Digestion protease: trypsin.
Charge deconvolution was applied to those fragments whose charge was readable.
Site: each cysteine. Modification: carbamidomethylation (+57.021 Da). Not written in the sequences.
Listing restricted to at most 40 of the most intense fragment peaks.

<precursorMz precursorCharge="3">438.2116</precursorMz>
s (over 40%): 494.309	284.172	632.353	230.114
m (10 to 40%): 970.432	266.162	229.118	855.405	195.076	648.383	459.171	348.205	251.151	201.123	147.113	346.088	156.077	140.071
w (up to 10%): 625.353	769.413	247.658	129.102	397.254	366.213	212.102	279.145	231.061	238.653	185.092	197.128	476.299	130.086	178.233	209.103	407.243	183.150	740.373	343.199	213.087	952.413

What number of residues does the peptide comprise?
It has 11 residues.

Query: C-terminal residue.
Lysine, i.e. K.

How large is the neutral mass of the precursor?
A neutral mass of 1311.613 Da follows from (m/z − 1.00728) × 3.

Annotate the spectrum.
147.11 y1 +K, 284.17 y2 +H, 397.25 y3 +I, 494.31 y4 +P, 247.66 y4++, 625.35 y5 +M, 740.37 y6 +D, 855.41 y7 +D, 970.43 y8 +D, 230.11 b2 +TQ, 343.20 b3 +L, 129.10 y1-H2O, 130.09 y1-NH3, 266.16 y2-H2O, 476.30 y4-H2O, 952.41 y8-H2O, 212.10 b2-H2O, 213.09 b2-NH3, 201.12 int LD-CO, 229.12 int LD, 231.06 int DD, 251.15 int IH, 346.09 int DDD, 348.21 int PIH, 459.17 int LDDD

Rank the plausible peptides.
1. TQLDDDMPIHK (prob. 0.99)

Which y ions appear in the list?
y1, y2, y3, y4, y5, y6, y7 and y8.

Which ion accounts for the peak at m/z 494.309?
The signal at m/z 494.309 is annotated y4: the last 4 residues (PIHK), charge 1+.

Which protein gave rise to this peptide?
Ras-related protein Rab-37 isoform X2 (LOC113504460, A0A7E5WQW9, Trichoplusia ni), residues 47 to 57.

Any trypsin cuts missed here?
Missed cleavages: none.